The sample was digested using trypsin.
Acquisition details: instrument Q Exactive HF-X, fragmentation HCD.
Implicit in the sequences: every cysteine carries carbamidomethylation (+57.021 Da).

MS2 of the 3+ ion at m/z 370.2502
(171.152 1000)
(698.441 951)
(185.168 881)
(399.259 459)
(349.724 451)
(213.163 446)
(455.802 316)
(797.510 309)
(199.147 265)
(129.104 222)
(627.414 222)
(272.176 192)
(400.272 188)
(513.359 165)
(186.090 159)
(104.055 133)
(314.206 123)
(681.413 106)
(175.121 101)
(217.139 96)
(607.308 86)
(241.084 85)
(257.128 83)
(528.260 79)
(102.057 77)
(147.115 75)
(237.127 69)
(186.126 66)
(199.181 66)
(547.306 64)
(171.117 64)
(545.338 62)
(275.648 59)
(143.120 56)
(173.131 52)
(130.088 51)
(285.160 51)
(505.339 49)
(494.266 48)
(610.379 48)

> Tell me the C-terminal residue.
Arginine, written R.

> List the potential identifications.
VVIVANLKPR
P(correct): 0.99

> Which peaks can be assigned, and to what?
171.152 [a(2)]; 698.441 [y(6)]; 185.168 [int VI-CO]; 399.259 [y(7)++]; 349.724 [y(6)++]; 213.163 [int VI]; 455.802 [y(8)++]; 797.510 [y(7)]; 199.147 [b(2)]; 272.176 [y(2)]; 400.272 [y(3)]; 513.359 [y(4)]; 186.090 [int AN]; 314.206 [y(5)++]; 681.413 [y(6)-NH3]; 175.121 [y(1)]; 171.117 [int VA]; 143.120 [int VA-CO]; 285.160 [int VAN]; 505.339 [y(9)++]; 610.379 [y(5)-NH3]

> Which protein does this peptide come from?
Methionine--tRNA ligase (metG, A0AAW8R6U2, Carnobacterium divergens), residues 629 to 638 (shared; other genes: 1).